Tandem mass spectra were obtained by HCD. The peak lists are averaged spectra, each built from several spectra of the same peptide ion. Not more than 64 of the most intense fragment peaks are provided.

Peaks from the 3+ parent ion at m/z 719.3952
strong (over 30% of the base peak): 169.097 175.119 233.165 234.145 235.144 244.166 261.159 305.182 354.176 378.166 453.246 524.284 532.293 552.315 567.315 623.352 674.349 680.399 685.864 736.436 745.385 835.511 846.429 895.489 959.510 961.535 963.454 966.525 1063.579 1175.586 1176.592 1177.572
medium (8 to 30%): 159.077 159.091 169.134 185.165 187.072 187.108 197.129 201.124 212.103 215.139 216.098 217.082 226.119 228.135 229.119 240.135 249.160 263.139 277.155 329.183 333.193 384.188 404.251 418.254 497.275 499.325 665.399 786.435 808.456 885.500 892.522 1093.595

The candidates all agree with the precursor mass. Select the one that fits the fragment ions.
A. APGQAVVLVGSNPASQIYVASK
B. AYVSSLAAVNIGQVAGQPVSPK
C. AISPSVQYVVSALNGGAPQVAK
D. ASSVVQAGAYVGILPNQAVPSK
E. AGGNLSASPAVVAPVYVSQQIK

Option A: APGQAVVLVGSNPASQIYVASK. b and y ion matches: 19 for A, 2 for B, 1 for C, 2 for D and 0 for E.

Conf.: 98%
Ions assigned:
y2+	234.15
y3+	305.18
y4+	404.25
y5+	567.32
y6+	680.40
y7+	808.46
y8+	895.49
y9+	966.53
y10+	1063.58
y10++	532.29
b2+	169.10
b3+	226.12
b4+	354.18
b6+	524.28
b7+	623.35
b8+	736.44
b9+	835.51
b10+	892.52
b12+	1093.60
int AS	159.08
int NP	212.10
int SQ	216.10
int YV-CO	235.14
int IY-CO	249.16
int YV	263.14
int IY	277.16
int SQI	329.18
int PASQ	384.19
int PGQAV	453.25
int PASQI	497.28
int PGQAVV	552.32